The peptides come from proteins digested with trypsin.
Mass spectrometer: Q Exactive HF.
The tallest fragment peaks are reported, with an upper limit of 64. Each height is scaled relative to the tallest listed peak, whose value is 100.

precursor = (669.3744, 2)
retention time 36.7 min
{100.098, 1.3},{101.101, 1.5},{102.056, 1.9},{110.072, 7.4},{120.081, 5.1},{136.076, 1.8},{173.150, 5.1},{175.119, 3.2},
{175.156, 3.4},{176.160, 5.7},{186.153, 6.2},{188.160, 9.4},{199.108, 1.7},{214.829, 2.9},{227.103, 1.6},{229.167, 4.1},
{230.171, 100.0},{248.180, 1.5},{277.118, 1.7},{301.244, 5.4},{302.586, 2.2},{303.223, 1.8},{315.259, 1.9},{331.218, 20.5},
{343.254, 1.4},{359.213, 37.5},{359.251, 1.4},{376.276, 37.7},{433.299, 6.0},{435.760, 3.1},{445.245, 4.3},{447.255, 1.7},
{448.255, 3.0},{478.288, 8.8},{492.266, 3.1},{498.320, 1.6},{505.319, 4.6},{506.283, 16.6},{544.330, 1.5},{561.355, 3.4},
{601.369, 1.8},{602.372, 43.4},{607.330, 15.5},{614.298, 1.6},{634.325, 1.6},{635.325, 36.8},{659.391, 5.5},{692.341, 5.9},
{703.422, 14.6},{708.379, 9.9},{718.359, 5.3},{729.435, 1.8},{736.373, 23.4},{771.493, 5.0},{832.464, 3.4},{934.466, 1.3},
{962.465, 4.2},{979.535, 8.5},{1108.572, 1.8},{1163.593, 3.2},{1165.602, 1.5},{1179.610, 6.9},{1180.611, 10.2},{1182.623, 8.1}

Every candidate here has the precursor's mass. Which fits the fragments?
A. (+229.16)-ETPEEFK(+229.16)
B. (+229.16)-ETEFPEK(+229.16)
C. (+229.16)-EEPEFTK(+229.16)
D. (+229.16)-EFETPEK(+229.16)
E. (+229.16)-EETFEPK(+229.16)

(+229.16)-EFETPEK(+229.16), labeled D.

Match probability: 99%
Marked peaks:
376.28 → y_1
505.32 → y_2
602.37 → y_3
703.42 → y_4
832.46 → y_5
979.54 → y_6
359.21 → b_1
506.28 → b_2
635.33 → b_3
736.37 → b_4
962.47 → b_6
359.25 → y_1-NH3
718.36 → b_4-H2O
331.22 → a_1
478.29 → a_2
607.33 → a_3
708.38 → a_4
199.11 → internal-TP
227.10 → internal-PE
277.12 → internal-FE
102.06 → immonium E
120.08 → immonium F
230.17 → cleaved tag